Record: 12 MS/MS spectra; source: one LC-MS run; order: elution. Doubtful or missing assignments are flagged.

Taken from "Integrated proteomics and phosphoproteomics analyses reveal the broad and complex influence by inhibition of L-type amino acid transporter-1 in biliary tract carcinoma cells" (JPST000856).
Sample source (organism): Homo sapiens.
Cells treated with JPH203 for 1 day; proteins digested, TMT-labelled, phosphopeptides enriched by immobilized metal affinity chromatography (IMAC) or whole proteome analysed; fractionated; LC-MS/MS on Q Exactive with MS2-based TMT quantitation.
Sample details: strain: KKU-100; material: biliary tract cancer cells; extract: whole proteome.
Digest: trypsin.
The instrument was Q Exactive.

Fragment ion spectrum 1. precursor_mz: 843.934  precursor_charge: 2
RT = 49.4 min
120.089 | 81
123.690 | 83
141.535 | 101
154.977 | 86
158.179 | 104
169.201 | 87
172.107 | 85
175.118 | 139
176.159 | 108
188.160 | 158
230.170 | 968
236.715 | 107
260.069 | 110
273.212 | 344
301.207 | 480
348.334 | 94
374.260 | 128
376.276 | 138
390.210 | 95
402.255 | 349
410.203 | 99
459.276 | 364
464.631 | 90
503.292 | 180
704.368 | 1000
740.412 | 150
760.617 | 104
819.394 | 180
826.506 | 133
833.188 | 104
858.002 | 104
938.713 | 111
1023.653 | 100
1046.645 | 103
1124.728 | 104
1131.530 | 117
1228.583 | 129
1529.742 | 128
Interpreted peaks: 175.12 y1 +R, 390.21 y4 +GTG, 503.29 y5 +I, 704.37 y7 +SN, 819.39 y8 +N[+0.9840], 410.20 y8²⁺, 1131.53 y11 +PSQ, 1228.58 y12 +P, 301.21 b1 +[+229.1629]-A, 402.26 b2 +T, 459.28 b3 +G, 740.41 b6 +PPS, 273.21 a1, 374.26 a2, 230.17 intact tag
Possible peptides:
1. [+229.1629]-ATGPPSQN[+0.9840]SNIGTGR: 0.95
2. [+229.1629]-ATGPPSQNSN[+0.9840]IGTGR: 0.05
Calculated monoisotopic mass: 1685.8536 Da
Bonds covered: 10 of 14
Protein match: G patch domain-containing protein 8 (GPATCH8, Q9UKJ3)
Protein's organism: Homo sapiens
Precursor neutral mass: 1685.853 Da

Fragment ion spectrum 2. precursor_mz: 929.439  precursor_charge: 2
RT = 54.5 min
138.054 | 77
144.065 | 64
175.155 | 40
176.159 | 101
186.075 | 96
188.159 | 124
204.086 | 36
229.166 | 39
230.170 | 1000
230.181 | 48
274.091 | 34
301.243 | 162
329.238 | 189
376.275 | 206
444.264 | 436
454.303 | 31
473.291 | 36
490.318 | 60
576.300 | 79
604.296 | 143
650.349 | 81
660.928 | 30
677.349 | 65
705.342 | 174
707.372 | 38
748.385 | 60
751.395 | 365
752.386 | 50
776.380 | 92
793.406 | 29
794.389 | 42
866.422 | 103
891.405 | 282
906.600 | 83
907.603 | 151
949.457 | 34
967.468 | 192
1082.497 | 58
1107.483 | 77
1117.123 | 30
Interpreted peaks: 376.28 y1 +K[+229.1629], 490.32 y2 +N, 650.35 y3 +C[+57.0215], 751.40 y4 +T, 866.42 y5 +N[+0.9840], 967.47 y6 +T, 1082.50 y7 +N[+0.9840], 329.24 b1 +[+229.1629]-V, 444.26 b2 +D, 604.30 b3 +C[+57.0215], 705.34 b4 +T, 776.38 b5 +A, 891.41 b6 +N[+0.9840], 1107.48 b8 +TN[+0.9840], 473.29 y2-NH3, 949.46 y6-H2O, 301.24 a1, 576.30 a3, 677.35 a4, 748.39 a5, 230.17 intact tag
Possible peptides:
1. [+229.1629]-VDC[+57.0215]TAN[+0.9840]TN[+0.9840]TC[+57.0215]NK[+229.1629]: 0.99
Calculated monoisotopic mass: 1856.8650 Da
Bonds covered: 11 of 11
Protein match: Protein disulfide-isomerase A3 (PDIA3, P30101)
Protein's organism: Homo sapiens
Precursor neutral mass: 1856.863 Da

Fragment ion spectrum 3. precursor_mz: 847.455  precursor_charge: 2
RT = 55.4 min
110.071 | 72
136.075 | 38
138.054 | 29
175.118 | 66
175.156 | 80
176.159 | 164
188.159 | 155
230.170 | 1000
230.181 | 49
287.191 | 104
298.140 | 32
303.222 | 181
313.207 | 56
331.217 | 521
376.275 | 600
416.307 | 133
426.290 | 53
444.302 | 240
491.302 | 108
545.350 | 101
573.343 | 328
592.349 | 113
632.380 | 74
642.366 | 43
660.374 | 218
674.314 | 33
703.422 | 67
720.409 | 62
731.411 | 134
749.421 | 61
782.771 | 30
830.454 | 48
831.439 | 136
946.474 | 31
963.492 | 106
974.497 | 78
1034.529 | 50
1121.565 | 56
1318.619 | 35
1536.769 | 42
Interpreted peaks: 376.28 y1 +K[+229.1629], 491.30 y2 +D, 592.35 y3 +T, 720.41 y4 +Q, 963.49 y6 +N[+0.9840]Q, 1034.53 y7 +A, 1121.57 y8 +S, 331.22 b1 +[+229.1629]-T, 444.30 b2 +I, 573.34 b3 +E, 660.37 b4 +S, 731.41 b5 +A, 974.50 b7 +N[+0.9840]Q, 1318.62 b10 +QTD, 830.45 y5-H2O, 831.44 y5-NH3, 946.47 y6-NH3, 426.29 b2-H2O, 642.37 b4-H2O, 303.22 a1, 416.31 a2, 545.35 a3, 632.38 a4, 703.42 a5, 230.17 intact tag
Possible peptides:
1. [+229.1629]-TIESAN[+0.9840]QQTDK[+229.1629]: 0.95
Calculated monoisotopic mass: 1692.8936 Da
Bonds covered: 9 of 10
Protein match: Signal recognition particle subunit SRP72 (SRP72, O76094)
Protein's organism: Homo sapiens
Precursor neutral mass: 1692.895 Da

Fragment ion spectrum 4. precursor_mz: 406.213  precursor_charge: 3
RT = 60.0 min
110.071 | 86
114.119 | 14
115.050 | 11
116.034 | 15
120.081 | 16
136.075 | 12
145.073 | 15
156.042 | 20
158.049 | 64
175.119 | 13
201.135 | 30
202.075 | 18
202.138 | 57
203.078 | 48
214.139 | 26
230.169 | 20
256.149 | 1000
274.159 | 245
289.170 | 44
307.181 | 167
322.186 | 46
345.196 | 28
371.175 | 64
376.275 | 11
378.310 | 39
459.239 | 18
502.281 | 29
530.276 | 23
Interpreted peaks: 175.12 y1 +R, 322.19 y2 +F, 345.20 b1 +[+229.1629]-N[+0.9840], 459.24 b3 +GG, 530.28 b4 +A, 502.28 a4, 110.07 imm(H), 120.08 imm(F), 230.17 intact tag
Possible peptides:
1. [+229.1629]-N[+0.9840]GGAHLDFR: 0.70
Precursor neutral mass: 1215.617 Da

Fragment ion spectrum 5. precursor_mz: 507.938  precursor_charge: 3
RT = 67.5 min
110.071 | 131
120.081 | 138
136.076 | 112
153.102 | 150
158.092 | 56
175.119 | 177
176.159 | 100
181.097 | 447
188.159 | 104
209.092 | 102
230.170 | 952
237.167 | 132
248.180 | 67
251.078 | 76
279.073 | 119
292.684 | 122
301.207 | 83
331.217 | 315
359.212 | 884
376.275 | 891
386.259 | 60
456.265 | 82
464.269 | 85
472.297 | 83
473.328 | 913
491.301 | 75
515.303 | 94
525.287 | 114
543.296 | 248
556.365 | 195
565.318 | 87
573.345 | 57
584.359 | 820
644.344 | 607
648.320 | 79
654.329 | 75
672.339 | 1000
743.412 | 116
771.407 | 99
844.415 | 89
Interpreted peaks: 376.28 y1 +K[+229.1629], 491.30 y2 +D, 359.21 b1 +[+229.1629]-E, 648.32 b4 +MAS, 331.22 a1, 230.17 intact tag
Possible peptides:
1. [+229.1629]-EMASVGEPDK[+229.1629] selected as M+1: 0.35
2. [+229.1629]-LFEGSGEARGGGR: 0.10
Precursor neutral mass: 1520.792 Da (M+1 peak)

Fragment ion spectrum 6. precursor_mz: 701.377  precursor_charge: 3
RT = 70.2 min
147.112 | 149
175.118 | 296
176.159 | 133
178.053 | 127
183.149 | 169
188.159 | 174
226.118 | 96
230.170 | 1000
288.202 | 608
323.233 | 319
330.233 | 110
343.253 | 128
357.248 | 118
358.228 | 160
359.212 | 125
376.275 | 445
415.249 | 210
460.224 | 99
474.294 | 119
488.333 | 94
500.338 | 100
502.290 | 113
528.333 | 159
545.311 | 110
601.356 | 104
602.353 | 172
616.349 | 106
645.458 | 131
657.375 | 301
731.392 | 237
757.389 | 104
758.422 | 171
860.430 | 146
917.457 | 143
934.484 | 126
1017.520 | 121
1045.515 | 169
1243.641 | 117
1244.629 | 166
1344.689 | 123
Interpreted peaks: 376.28 y1 +K[+229.1629], 645.46 y3 +LR, 323.23 y3²⁺, 502.29 y6²⁺ +QN[+0.9840]D, 1344.69 y9 +PED, 358.23 b1 +[+229.1629]-Q, 415.25 b2 +G, 528.33 b3 +I, 657.38 b4 +E, 758.42 b5 +T, 330.23 a1, 500.34 a3, 230.17 intact tag
Possible peptides:
1. [+229.1629]-QGIETPEDQN[+0.9840]DLRK[+229.1629]: 0.80
2. [+229.1629]-QGIETPEDQ[+0.9840]NDLRK[+229.1629]: 0.20
Protein match: Splicing factor 1 (SF1, Q15637)
Protein's organism: Homo sapiens
Precursor neutral mass: 2101.109 Da

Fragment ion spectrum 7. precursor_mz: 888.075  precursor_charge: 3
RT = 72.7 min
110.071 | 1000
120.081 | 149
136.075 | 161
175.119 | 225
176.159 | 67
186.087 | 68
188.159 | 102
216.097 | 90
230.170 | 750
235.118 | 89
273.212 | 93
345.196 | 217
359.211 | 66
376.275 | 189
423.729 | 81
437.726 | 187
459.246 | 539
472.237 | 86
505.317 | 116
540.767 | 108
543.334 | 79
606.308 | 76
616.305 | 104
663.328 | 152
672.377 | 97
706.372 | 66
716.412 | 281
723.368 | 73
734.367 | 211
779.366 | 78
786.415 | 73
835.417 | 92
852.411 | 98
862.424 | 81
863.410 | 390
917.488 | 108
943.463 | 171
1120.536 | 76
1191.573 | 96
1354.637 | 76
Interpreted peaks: 376.28 y1 +K[+229.1629], 505.32 y2 +E, 716.41 y4 +PN, 345.20 b1 +[+229.1629]-N[+0.9840], 606.31 b3 +NF, 663.33 b4 +G, 734.37 b5 +A, 863.41 b6 +E, 706.37 a5, 835.42 a6, 235.12 internal-PH, 110.07 imm(H), 120.08 imm(F), 136.08 imm(Y), 230.17 intact tag
Possible peptides:
1. [+229.1629]-N[+0.9840]NFGAEPPHQN[+0.9840]GEC[+57.0215]YPNEK[+229.1629]: 0.80
Precursor neutral mass: 2661.203 Da

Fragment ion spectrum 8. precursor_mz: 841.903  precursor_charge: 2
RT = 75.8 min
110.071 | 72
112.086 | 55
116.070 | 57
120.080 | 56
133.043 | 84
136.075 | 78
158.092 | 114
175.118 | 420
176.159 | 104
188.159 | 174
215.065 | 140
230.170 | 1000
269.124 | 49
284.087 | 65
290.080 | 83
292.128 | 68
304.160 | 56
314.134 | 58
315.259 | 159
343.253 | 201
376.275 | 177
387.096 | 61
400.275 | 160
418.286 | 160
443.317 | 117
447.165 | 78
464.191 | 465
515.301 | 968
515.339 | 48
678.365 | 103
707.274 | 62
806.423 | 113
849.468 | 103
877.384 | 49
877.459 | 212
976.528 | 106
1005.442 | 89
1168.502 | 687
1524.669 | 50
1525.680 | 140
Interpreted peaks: 175.12 y1 +R, 304.16 y2 +E, 464.19 y3 +C[+57.0215], 707.27 y5 +QD, 877.38 y7 +AV, 1005.44 y9 +AG, 1168.50 y10 +Y, 343.25 b1 +[+229.1629]-L, 400.28 b2 +G, 515.30 b3 +N[+0.9840], 678.37 b4 +Y, 806.42 b6 +AG, 877.46 b7 +A, 976.53 b8 +V, 158.09 y1-NH3, 447.17 y3-NH3, 315.26 a1, 849.47 a7, 290.08 internal-C[+57.0215]E, 292.13 internal-YAG, 112.09 imm(R-NH3), 133.04 imm(C(cam)), 136.08 imm(Y), 230.17 intact tag
Possible peptides:
1. [+229.1629]-LGN[+0.9840]YAGAVQDC[+57.0215]ER: 0.99
Calculated monoisotopic mass: 1681.7933 Da
Bonds covered: 10 of 12
Protein match: Small glutamine-rich tetratricopeptide repeat-containing protein alpha (SGTA, O43765)
Protein's organism: Homo sapiens
Precursor neutral mass: 1681.791 Da

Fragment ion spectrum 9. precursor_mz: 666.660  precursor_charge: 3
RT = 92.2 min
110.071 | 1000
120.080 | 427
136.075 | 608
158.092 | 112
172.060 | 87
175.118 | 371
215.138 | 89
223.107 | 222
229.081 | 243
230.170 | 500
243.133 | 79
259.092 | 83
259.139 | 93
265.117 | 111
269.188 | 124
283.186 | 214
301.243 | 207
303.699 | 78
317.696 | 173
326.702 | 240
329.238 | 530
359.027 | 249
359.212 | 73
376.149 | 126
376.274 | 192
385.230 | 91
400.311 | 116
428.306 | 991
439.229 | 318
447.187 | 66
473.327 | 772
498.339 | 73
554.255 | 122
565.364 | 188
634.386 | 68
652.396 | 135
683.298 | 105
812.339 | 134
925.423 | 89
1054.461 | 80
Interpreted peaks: 175.12 y1 +R, 439.23 y3 +YT, 554.26 y4 +N[+0.9840], 683.30 y5 +E, 812.34 y6 +E, 925.42 y7 +L, 1054.46 y8 +E, 329.24 b1 +[+229.1629]-V, 428.31 b2 +V, 565.36 b3 +H, 283.19 b3²⁺, 652.40 b4 +S, 326.70 b4²⁺, 158.09 y1-NH3, 259.14 y2-NH3, 634.39 b4-H2O, 317.70 b4-H2O²⁺, 301.24 a1, 400.31 a2, 215.14 internal-EL-CO, 243.13 internal-EL, 259.09 internal-EE, 265.12 internal-YT, 110.07 imm(H), 136.08 imm(Y), 230.17 intact tag
Possible peptides:
1. [+229.1629]-VVHSYEELEEN[+0.9840]YTR: 0.99
Calculated monoisotopic mass: 1996.9581 Da
Bonds covered: 11 of 13
Protein match: Pyruvate carboxylase, mitochondrial (PC, P11498)
Protein's organism: Homo sapiens
Precursor neutral mass: 1996.958 Da

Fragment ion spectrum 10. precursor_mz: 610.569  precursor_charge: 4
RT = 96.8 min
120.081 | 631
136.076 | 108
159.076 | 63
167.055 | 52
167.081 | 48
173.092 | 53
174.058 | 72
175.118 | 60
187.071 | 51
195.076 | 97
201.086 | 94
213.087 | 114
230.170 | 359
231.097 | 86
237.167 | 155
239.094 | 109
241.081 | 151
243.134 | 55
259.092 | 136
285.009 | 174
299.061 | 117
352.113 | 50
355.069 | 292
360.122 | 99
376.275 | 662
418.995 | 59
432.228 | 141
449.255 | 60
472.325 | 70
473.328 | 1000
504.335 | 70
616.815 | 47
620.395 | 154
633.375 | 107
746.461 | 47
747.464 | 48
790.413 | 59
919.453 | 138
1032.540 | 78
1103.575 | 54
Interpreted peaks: 376.28 y1 +K[+229.1629], 473.33 y2 +P, 237.17 y2²⁺, 620.40 y3 +F, 790.41 b5, 919.45 b6 +E, 1032.54 b7 +I, 1103.58 b8 +A, 616.82 b9²⁺ +E, 173.09 internal-AE-CO, 201.09 internal-AE, 213.09 internal-TE-H2O, 231.10 internal-TE, 241.08 internal-EE-H2O, 243.13 internal-EI, 259.09 internal-EE, 120.08 imm(F), 230.17 intact tag
Possible peptides:
1. SDK[+229.1629]TEEIAEEEETVFPK[+229.1629]: 0.99
Calculated monoisotopic mass: 2438.2470 Da
Bonds covered: 8 of 16
Protein match: Nucleolar RNA helicase 2 (DDX21, Q9NR30)
Protein's organism: Homo sapiens
Precursor neutral mass: 2438.247 Da

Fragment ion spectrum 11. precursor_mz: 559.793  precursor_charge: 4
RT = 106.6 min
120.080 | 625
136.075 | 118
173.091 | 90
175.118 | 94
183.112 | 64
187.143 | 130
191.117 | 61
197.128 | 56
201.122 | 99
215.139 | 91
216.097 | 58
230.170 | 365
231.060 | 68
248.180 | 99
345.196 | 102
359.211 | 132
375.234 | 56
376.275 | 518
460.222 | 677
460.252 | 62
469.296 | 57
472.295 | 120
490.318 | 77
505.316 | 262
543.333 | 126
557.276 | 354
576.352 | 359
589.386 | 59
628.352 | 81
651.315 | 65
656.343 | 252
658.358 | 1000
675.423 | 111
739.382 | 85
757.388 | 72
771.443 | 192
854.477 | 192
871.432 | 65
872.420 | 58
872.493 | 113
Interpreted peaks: 376.28 y1 +K[+229.1629], 505.32 y2 +E, 576.35 y3 +A, 675.42 y4 +V, 345.20 b1 +[+229.1629]-D, 460.22 b2 +D, 557.28 b3 +P, 656.34 b4 +V, 757.39 b5 +T, 871.43 b6 +N, 739.38 b5-H2O, 628.35 a4, 183.11 internal-VT-H2O, 197.13 internal-PV, 201.12 internal-VT, 216.10 internal-TN, 120.08 imm(F), 230.17 intact tag
Possible peptides:
1. [+229.1629]-DDPVTNLN[+0.9840]NAFEVAEK[+229.1629] selected as M+1: 0.45
2. [+229.1629]-DDPVTNLNN[+0.9840]AFEVAEK[+229.1629] selected as M+1: 0.40
Protein match: Alpha-actinin-4 (ACTN4, O43707)
Protein's organism: Homo sapiens
Precursor neutral mass: 2235.143 Da (M+1 peak)

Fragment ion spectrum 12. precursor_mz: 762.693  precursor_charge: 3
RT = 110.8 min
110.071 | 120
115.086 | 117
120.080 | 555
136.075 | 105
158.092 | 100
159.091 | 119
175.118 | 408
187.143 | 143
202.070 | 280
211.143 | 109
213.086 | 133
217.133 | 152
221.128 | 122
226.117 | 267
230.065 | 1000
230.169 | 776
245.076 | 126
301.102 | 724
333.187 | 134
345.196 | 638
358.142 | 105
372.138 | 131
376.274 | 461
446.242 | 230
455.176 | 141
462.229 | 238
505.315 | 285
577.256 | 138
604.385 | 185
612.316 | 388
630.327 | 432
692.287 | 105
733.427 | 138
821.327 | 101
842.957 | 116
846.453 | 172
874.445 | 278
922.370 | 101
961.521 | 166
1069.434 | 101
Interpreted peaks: 175.12 y1 +R, 333.19 y3 +AS, 462.23 y4 +E, 577.26 y5 +D, 692.29 y6 +D, 821.33 y7 +E, 922.37 y8 +T, 1069.43 y9 +F, 345.20 b1 +[+229.1629]-N[+0.9840], 446.24 b2 +T, 630.33 b4 +PS, 874.45 b6 +PF, 158.09 y1-NH3, 612.32 b4-H2O, 846.45 a6, 120.08 imm(F), 230.17 intact tag
Possible peptides:
1. [+229.1629]-N[+0.9840]TPSPFIETFTEDDEASR: 0.99
Calculated monoisotopic mass: 2285.0538 Da
Bonds covered: 12 of 17
Protein match: Glutamate--cysteine ligase catalytic subunit (GCLC, P48506)
Protein's organism: Homo sapiens
Precursor neutral mass: 2285.057 Da